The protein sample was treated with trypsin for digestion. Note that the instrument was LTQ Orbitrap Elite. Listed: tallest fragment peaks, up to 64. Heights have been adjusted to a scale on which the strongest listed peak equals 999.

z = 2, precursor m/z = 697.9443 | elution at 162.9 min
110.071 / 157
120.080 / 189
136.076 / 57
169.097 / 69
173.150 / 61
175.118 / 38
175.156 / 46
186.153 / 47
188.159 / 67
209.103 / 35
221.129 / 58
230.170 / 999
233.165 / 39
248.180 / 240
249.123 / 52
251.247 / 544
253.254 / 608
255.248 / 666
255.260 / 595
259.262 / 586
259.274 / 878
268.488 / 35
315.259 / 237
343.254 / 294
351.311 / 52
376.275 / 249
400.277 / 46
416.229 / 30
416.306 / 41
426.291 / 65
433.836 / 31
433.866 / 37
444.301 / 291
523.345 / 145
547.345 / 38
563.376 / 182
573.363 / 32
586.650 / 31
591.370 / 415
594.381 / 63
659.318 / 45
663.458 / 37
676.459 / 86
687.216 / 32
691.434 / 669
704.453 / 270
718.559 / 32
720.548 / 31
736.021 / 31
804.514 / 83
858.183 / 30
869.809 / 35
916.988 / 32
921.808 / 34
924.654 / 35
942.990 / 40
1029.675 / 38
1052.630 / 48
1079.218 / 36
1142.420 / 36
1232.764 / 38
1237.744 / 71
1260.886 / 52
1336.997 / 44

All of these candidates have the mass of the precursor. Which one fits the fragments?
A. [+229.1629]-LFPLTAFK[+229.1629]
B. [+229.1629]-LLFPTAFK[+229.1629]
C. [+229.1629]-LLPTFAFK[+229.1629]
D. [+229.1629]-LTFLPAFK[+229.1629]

[+229.1629]-LTFLPAFK[+229.1629], candidate D. The matched b and y ions number 5 for A, 5 for B, 5 for C and 10 for D.

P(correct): 0.99
Fragment matches: 120.080 imm F | 230.170 tag ion | 315.259 a1 | 343.254 b1 | 376.275 y1 | 416.306 a2 | 426.291 b2-H2O | 444.301 b2 | 523.345 y2 | 563.376 a3 | 573.363 b3-H2O | 591.370 b3 | 594.381 y3 | 676.459 a4 | 691.434 y4 | 704.453 b4 | 804.514 y5 | 1052.630 y7